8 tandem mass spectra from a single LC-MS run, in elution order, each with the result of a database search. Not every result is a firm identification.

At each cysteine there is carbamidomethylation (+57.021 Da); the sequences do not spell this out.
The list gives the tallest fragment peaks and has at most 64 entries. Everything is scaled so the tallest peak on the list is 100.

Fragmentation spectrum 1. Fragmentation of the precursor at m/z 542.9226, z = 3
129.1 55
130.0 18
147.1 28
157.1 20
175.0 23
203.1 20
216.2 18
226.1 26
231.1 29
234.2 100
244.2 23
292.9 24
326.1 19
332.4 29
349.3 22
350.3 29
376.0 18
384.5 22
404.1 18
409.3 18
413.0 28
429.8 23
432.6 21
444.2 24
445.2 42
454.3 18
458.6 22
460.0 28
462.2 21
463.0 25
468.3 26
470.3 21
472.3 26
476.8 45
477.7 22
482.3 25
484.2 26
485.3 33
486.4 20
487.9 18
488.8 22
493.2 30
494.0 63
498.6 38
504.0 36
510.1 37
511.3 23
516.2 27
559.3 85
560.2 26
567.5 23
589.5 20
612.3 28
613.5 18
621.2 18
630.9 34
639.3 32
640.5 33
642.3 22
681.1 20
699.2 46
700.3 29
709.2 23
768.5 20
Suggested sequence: TERPQSSTT[Phospho]PIDSK
Assignment confidence: favoured
Other contenders: TERPQSS[Phospho]TTPIDSK (outside chance); TERPQSST[Phospho]TPIDSK (outside chance)
Localization is not certain.
Protein: Serine/threonine-protein phosphatase 2B catalytic subunit A2 (CMP2, P14747)
Precursor neutral mass: 1625.746 Da
Annotation, assuming the first:
y1-H2O: 129.1
y1: 147.1
a2: 203.1
b2: 231.1
y2: 234.2
b6^2: 350.3
b8^2 or y4-H2O: 444.2
y4-NH3: 445.2
y4: 462.2
b4: 484.2
precursor-H3PO4^3: 510.1
y5: 559.3
y5 isotope: 560.2
b5: 612.3
b11-H2O^2: 630.9
y6-H3PO4: 642.3
y12^2 or b6: 699.2

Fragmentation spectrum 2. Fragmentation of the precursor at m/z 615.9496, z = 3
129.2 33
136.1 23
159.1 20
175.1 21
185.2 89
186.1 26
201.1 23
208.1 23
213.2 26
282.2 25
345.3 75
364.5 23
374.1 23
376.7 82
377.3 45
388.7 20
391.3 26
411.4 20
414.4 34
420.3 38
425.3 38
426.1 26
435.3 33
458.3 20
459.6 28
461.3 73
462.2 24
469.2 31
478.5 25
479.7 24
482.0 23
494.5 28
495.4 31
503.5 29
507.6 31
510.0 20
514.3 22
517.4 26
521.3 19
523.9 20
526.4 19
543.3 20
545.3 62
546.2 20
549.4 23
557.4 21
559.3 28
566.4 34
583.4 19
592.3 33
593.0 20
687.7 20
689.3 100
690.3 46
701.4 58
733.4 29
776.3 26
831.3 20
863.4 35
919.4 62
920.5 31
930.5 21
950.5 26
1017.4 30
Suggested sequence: RLSTSSS[Phospho]PSSSPMSAQR
Assignment confidence: uncertain
Other contenders: RLSTSS[Phospho]SPSSSPMSAQR (outside chance)
Localization is not certain.
Protein: Protein phosphatase type 2A regulatory subunit RTS3 (RTS3, P53289)
Precursor neutral mass: 1844.827 Da
Annotation, assuming the first:
a1: 129.2
y1: 175.1
y6^2: 345.3
y3: 374.1
y7^2: 388.7
b4: 458.3
y4: 461.3
y4 isotope: 462.2
b5: 545.3
b5 isotope: 546.2
precursor-H3PO4^3: 583.4
y5: 592.3
y6: 689.3
y6 isotope: 690.3
b7-H3PO4: 701.4
y7: 776.3
y8: 863.4
y9: 950.5

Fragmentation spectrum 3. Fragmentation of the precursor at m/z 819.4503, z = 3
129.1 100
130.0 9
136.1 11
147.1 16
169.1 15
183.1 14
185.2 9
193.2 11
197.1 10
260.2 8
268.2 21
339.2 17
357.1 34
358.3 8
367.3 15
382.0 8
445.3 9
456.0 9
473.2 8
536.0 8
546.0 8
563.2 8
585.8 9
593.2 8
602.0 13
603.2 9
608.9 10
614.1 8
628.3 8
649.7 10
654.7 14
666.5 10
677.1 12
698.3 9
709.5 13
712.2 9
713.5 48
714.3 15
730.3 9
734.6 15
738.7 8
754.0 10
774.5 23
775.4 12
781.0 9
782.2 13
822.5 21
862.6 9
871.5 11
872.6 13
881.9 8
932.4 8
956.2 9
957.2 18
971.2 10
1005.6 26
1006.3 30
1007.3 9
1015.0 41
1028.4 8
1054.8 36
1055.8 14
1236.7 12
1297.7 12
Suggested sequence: GYKPVAVPART[Phospho]PANAAVPASTPLK
Assignment confidence: favoured
Other contenders: GYKPVAVPARTPANAAVPAST[Phospho]PLK (outside chance); GYKPVAVPARTPANAAVPAS[Phospho]TPLK (outside chance)
Localization is not certain.
Protein: Pyruvate decarboxylase isozyme 1 (PDC1, P06169)
Precursor neutral mass: 2455.329 Da
Annotation, assuming the first:
y1-H2O: 129.1
immonium Y: 136.1
y1: 147.1
a2: 193.2
y2: 260.2
y3-H2O: 339.2
y3: 357.1
b7-NH3: 698.3
y14^2: 709.5
y7: 713.5
y7 isotope: 714.3
b15-H3PO4^2 or y15-H3PO4^2: 738.7
y17-H2O^2: 862.6
y17^2: 871.5
y20^2: 1006.3
y21^2: 1054.8
y13: 1236.7

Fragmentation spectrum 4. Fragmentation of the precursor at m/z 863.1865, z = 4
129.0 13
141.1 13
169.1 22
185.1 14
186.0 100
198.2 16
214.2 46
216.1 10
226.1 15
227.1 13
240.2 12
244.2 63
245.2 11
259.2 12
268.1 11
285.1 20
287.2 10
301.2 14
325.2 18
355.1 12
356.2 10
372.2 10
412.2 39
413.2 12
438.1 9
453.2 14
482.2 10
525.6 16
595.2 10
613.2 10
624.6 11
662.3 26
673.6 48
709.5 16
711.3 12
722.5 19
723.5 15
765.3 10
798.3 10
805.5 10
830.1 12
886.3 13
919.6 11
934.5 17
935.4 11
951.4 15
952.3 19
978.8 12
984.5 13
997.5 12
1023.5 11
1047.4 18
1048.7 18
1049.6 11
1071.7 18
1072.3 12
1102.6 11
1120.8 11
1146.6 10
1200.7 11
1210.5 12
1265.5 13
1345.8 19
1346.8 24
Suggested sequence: NVASGAPVQKEEPEQEEIAPSLPS[Phospho]RNSIPAPK
Assignment confidence: favoured
Other contenders: NVASGAPVQKEEPEQEEIAPS[Phospho]LPSRNSIPAPK (outside chance)
Localization is not certain.
Protein: Actin-binding protein (ABP1, P15891)
Precursor neutral mass: 3448.717 Da
Annotation, assuming the first:
a2: 186.0
b2: 214.2
y2-H2O: 226.1
y2: 244.2
b3-NH3: 268.1
b3: 285.1
b4: 372.2
y4: 412.2
y4 isotope: 413.2
b6-H2O: 482.2
y9^2 or y5: 525.6
y13-H3PO4^2: 673.6
y13^2: 722.5
y16-H3PO4^2: 830.1
b10-H2O or y17-H2O^2: 934.5
y26^3: 984.5
y19^2: 1072.3
y20^2: 1120.8
y10: 1146.6
b12: 1210.5
y13-H3PO4: 1345.8
y12: 1346.8

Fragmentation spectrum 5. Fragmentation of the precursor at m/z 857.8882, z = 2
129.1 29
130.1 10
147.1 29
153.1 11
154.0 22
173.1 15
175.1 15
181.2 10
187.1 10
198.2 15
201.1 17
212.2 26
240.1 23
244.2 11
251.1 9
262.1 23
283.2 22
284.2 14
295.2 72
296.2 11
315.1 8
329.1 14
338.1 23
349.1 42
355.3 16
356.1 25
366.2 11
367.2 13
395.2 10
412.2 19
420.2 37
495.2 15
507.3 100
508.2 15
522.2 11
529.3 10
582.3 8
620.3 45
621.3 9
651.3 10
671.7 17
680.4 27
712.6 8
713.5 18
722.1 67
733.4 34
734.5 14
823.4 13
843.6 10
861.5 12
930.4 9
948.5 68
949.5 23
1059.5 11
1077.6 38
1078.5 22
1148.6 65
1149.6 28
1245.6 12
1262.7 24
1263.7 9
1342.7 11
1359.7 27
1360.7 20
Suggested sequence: SST[Phospho]PNAESQLLSASDK
Assignment confidence: probable
Other contenders: SS[Phospho]TPNAESQLLSASDK (outside chance); S[Phospho]STPNAESQLLSASDK (outside chance)
Localization is not certain.
Molecular formula: C66H112N19O32P
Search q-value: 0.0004
Protein: Protein EAP1 (EAP1, P36041)
Precursor neutral mass: 1713.762 Da
Annotation, assuming the first:
y1-H2O: 129.1
y1 or a2: 147.1
b2: 175.1
y2-H2O: 244.2
y2: 262.1
b3-H2O: 338.1
y3: 349.1
b4-H3PO4: 355.3
b3: 356.1
y4: 420.2
y5: 507.3
y5 isotope: 508.2
y6: 620.3
y13^2: 680.4
y14-H3PO4^2: 722.1
y7: 733.4
y7 isotope: 734.5
y8: 861.5
y9: 948.5
y9 isotope: 949.5
y10: 1077.6
y11: 1148.6
y11 isotope: 1149.6
y12-NH3: 1245.6
y12: 1262.7
y12 isotope: 1263.7
y13-NH3: 1342.7
y13: 1359.7
y13 isotope: 1360.7

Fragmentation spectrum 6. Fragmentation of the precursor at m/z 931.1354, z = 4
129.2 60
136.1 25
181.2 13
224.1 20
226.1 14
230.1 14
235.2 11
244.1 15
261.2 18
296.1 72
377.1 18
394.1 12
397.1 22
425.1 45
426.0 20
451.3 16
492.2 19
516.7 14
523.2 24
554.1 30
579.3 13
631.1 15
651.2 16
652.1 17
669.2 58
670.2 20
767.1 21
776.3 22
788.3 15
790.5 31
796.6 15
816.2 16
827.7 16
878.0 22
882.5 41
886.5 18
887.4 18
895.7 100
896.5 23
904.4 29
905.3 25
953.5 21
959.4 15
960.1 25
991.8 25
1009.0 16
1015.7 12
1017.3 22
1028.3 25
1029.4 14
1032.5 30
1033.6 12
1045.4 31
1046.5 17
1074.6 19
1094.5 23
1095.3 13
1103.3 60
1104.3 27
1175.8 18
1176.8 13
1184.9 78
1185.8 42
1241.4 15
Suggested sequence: [Acetyl]-S[Phospho]S[Phospho]DEEDFNDIYGDDKPTTTEEVKKEEEQNK
Assignment confidence: secure
Molecular formula: C148H227N37O71P2
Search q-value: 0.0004
Protein: Nuclear polyadenylated RNA-binding protein 4 (HRP1, Q99383)
Precursor neutral mass: 3720.512 Da
Annotation:
y1-H2O: 129.2
immonium Y: 136.1
y2-NH3: 244.1
y2: 261.2
b2: 377.1
b3-H3PO4: 394.1
y8^2: 516.7
b5-H3PO4: 652.1
b6-H3PO4: 767.1
y6: 776.3
y15-H2O^2 or y7-H2O: 886.5
y15^2: 895.7
y7: 904.4
y16^2: 959.4
y17^2 or b17-H3PO4^2: 1017.3
y8: 1032.5
y8 isotope: 1033.6
y18^2: 1074.6
y19^2: 1103.3
y20^2: 1184.9
b9 or y21^2: 1241.4

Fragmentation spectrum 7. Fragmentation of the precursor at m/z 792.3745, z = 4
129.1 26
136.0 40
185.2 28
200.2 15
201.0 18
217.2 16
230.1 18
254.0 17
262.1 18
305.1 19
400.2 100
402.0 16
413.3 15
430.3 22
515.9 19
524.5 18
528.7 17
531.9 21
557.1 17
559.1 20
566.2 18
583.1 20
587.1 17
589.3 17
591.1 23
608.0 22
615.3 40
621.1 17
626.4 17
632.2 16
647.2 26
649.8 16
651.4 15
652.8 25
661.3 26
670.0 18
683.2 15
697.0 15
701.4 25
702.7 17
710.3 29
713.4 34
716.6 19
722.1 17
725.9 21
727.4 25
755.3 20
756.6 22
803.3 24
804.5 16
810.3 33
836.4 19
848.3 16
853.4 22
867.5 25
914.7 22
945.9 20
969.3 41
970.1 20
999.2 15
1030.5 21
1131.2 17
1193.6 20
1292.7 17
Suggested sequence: RLSSLS[Phospho]EFNDPFSNAEVYYGPPTDPRK
Assignment confidence: uncertain
Other contenders: RLS[Phospho]SLSEFNDPFSNAEVYYGPPTDPRK (outside chance); RLSS[Phospho]LSEFNDPFSNAEVYYGPPTDPRK (outside chance)
Localization is not certain.
Protein: Cytosolic neutral trehalase (NTH1, P32356)
Precursor neutral mass: 3165.469 Da
Annotation, assuming the first:
y1-H2O or a1: 129.1
immonium Y: 136.0
y3: 400.2
y9^2: 515.9
b10-H3PO4^2: 566.2
b10^2 or b11-H3PO4^2: 615.3
b6-H3PO4: 626.4
y6: 713.4
b7-H3PO4: 755.3
y7: 810.3
b7-NH3: 836.4
b7: 853.4
y8: 867.5
y17^2: 969.3
y9: 1030.5
y10: 1193.6
y11: 1292.7

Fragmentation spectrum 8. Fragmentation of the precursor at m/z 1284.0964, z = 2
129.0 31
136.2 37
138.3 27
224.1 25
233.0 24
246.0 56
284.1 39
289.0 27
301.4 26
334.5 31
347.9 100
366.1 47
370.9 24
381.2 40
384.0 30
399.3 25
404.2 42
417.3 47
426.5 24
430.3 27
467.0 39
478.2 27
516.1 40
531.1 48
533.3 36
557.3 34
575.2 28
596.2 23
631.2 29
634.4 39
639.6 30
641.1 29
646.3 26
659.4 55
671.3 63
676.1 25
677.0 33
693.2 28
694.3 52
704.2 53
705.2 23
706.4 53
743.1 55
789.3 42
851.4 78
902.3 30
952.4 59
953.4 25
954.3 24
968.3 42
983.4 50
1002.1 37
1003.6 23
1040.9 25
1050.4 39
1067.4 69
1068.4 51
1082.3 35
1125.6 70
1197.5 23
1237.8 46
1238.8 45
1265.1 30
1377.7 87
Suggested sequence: YSDLNT[Phospho]LLATGTGIDTFGNTGEAR
Assignment confidence: uncertain
Other contenders: YSDLNTLLATGT[Phospho]GIDTFGNTGEAR (outside chance); YS[Phospho]DLNTLLATGTGIDTFGNTGEAR (outside chance); YSDLNTLLAT[Phospho]GTGIDTFGNTGEAR (outside chance)
Localization is not certain.
Protein: Epsin-2 (ENT2, Q05785)
Precursor neutral mass: 2566.178 Da
Annotation, assuming the first:
b2-H2O: 233.0
y2: 246.0
b3: 366.1
y5: 533.3
b5-H2O: 575.2
y7: 704.2
y7 isotope: 705.2
b7-H3PO4: 789.3
y8: 851.4
b8-H3PO4: 902.3
y9: 952.4
y9 isotope: 953.4
b8-NH3: 983.4
y10: 1067.4
y10 isotope: 1068.4

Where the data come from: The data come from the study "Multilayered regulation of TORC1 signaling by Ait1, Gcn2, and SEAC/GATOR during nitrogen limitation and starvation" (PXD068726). The sample originates from Saccharomyces cerevisiae. The digesting enzyme was trypsin. The measurements were made on Orbitrap Fusion Lumos. Fragment tolerance: 0.5 m/z.